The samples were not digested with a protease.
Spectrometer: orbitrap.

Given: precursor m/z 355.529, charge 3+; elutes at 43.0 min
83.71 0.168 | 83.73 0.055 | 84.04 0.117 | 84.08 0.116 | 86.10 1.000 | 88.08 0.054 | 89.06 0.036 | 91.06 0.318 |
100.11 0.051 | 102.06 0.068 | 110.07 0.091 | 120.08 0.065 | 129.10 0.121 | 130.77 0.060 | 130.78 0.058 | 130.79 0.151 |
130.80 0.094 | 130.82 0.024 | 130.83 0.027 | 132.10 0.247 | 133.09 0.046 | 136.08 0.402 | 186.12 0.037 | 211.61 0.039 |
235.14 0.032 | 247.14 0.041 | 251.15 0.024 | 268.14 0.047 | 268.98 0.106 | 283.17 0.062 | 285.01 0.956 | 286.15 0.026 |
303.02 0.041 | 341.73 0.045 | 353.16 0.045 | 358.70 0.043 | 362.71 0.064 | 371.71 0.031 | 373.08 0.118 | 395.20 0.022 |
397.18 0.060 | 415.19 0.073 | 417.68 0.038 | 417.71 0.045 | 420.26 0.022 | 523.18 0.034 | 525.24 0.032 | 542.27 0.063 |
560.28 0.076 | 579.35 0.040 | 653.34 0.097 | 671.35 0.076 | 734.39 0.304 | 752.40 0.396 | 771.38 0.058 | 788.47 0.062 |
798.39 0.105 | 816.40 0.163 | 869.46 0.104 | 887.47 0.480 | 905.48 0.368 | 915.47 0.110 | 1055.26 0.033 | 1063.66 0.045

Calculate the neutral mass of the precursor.
1063.565 Da. Working: subtract the proton mass 1.00728 from the m/z, then multiply by 3.

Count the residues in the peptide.
Number of residues: 9.

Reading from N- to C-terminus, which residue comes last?
Leucine or isoleucine [L/I].

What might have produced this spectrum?
  EREAGKVYL	0.98

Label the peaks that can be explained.
132.10 -> y1; 579.35 -> y5; 286.15 -> b2; 415.19 -> b3; 671.35 -> b6; 268.14 -> b2-H2O; 397.18 -> b3-H2O; 525.24 -> b5-H2O; 653.34 -> b6-H2O; 752.40 -> b7-H2O; 915.47 -> b8-H2O; 102.06 -> a1; 84.04 -> imm(E-H2O); 84.08 -> imm(K-NH3); 86.10 -> imm(L/I); 136.08 -> imm(Y)